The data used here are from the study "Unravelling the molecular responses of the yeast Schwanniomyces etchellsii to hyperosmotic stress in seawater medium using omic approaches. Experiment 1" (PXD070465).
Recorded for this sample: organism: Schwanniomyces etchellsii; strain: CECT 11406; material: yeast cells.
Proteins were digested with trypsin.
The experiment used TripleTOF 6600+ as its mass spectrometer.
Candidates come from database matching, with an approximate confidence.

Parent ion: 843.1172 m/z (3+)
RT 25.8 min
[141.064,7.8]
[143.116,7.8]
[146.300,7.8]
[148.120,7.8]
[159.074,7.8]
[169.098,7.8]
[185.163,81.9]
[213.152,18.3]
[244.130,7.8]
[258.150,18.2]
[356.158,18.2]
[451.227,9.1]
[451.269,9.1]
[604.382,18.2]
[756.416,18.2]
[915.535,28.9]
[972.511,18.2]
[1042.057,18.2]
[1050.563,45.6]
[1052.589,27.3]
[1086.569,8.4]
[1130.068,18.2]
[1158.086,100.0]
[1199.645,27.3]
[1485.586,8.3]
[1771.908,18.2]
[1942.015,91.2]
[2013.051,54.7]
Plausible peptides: {"VLGSASAGIC(cam)EIAVFHPVDTISKR": "90%"}
Modifications: carbamidomethylation on C10; Chemical formula: C111H183N31O34S; Calculated mass: 2526.3264 Da; Share of listed intensity explained: 74%; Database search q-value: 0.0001
Identified fragments:
[141.064,7.8] SA-H2O internal
[143.116,7.8] n/a
[146.300,7.8] n/a
[148.120,7.8] n/a
[159.074,7.8] SA internal
[169.098,7.8] n/a
[185.163,81.9] a2
[213.152,18.3] n/a
[244.130,7.8] n/a
[258.150,18.2] n/a
[356.158,18.2] n/a
[451.227,9.1] n/a
[451.269,9.1] n/a
[604.382,18.2] y5
[756.416,18.2] b9
[915.535,28.9] y8
[972.511,18.2] n/a
[1042.057,18.2] n/a
[1050.563,45.6] y19^2+
[1052.589,27.3] y9
[1086.569,8.4] n/a
[1130.068,18.2] n/a
[1158.086,100.0] y22^2+
[1199.645,27.3] y10
[1485.586,8.3] n/a
[1771.908,18.2] y15
[1942.015,91.2] y17
[2013.051,54.7] y18